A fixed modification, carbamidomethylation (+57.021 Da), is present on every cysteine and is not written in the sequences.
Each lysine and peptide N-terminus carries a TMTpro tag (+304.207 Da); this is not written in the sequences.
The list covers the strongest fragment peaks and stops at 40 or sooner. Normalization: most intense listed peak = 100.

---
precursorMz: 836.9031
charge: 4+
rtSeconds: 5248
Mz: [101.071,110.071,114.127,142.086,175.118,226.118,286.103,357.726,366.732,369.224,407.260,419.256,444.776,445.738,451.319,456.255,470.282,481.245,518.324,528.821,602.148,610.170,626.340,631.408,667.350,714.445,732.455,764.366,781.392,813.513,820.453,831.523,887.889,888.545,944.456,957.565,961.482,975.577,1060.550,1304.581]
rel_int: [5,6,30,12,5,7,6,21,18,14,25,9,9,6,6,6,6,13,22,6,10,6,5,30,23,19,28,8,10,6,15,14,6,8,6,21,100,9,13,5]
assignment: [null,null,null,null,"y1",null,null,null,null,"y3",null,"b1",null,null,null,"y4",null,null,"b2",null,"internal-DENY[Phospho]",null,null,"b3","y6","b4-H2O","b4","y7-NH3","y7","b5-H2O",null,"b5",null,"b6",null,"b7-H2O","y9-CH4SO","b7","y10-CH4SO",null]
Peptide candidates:
1) NVLTVGSVSSEELDENY[Phospho]VPM[Oxidation]NPNSPPR, 0.75
2) NVLTVGSVS[Phospho]SEELDENYVPM[Oxidation]NPNSPPR, 0.10
3) NVLTVGSVSS[Phospho]EELDENYVPM[Oxidation]NPNSPPR, 0.05
These differ only in where the modification sits.
Source protein: GRB2-associated-binding protein 1 (GAB1, Q13480)
Organism: Homo sapiens

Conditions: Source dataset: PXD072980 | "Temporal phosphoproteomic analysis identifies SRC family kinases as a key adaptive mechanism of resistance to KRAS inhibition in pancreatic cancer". The origin of the sample is Homo sapiens. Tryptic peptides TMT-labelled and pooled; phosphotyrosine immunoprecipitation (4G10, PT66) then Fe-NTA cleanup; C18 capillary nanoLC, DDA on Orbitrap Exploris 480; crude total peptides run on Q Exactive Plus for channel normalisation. Experimental condition: strain: Panc 04.03; material: pancreatic cancer cells. Protein digestion was performed with trypsin. Spectra from Orbitrap Exploris 480, fragmentation method HCD.